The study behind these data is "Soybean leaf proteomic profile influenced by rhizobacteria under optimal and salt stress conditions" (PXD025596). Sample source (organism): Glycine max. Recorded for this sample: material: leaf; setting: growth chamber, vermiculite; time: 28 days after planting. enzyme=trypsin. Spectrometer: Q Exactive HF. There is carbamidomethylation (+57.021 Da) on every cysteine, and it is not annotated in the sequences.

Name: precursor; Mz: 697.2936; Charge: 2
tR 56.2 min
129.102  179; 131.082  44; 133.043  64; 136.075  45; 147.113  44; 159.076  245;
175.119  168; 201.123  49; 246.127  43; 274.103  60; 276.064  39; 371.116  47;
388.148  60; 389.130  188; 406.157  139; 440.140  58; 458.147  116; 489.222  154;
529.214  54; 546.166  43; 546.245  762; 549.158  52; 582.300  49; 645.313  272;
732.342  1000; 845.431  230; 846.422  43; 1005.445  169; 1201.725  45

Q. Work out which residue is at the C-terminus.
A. R, that is, arginine.

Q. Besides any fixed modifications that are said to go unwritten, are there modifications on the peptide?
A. No, nothing to report.

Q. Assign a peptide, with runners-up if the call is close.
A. TGDDCISVGPGCR (firm, 99%)

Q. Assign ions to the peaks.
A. 175.119 y1 +R; 489.222 y4 +PGC; 546.245 y5 +G; 645.313 y6 +V; 732.342 y7 +S; 845.431 y8 +I; 159.076 b2 +TG; 274.103 b3 +D; 389.130 b4 +D; 549.158 b5 +C; 529.214 y5-NH3; 371.116 b4-H2O; 131.082 a2; 201.123 internal IS; 276.064 internal DC; 133.043 C(cam) immonium